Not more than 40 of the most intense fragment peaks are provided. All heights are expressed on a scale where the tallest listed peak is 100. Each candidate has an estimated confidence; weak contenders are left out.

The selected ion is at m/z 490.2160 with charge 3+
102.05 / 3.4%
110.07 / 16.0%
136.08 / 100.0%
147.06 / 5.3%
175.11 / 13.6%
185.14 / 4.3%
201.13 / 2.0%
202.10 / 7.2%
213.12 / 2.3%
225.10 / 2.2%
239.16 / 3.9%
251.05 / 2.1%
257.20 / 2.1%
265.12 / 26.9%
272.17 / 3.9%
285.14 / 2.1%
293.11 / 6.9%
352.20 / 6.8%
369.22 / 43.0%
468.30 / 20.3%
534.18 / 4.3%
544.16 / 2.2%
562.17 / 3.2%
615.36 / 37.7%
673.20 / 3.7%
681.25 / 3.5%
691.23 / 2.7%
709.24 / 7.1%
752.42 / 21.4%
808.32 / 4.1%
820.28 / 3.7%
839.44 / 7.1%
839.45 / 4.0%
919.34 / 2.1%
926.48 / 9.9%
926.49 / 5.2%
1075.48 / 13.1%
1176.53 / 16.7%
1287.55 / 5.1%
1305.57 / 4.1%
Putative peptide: YETC[Methylthio]SSHFVPPR
Probability: 99%
Runners-up: none close
Theoretical neutral mass: 1467.6275 Da
Precursor mass error: -0.9 ppm
Explained intensity: 79%
Cleavages seen: 10 of 11
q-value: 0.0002
Ions assigned: 136.08 -> imm(Y) | 369.22 -> y3 | 615.36 -> y5 | 265.12 -> a2 | 752.42 -> y6 | 468.30 -> y4 | 1176.53 -> y10 | 110.07 -> imm(H) | 1075.48 -> y9 | 926.48 -> y8 | 293.11 -> b2 | 352.20 -> y3-NH3 | 1287.55 -> y11-H2O | 1305.57 -> y11 | 839.45 -> y7 | 272.17 -> y2 | 102.05 -> imm(E) | 225.10 -> int. SH | 251.05 -> int. TC[Methylthio] | 285.14 -> int. HF

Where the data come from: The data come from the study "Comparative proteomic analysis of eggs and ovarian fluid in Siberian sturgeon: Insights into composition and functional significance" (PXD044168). Sample source (organism): Acipenser baerii. Comparative proteomic study of eggs and ovarian fluid collected from the same five hormonally stimulated Siberian sturgeon females in the spawning season. The aim was to characterise the protein composition of both materials and identify differentially abundant proteins and their functions. The proteins underwent trypsin digestion. MS used: Orbitrap Exploris 480.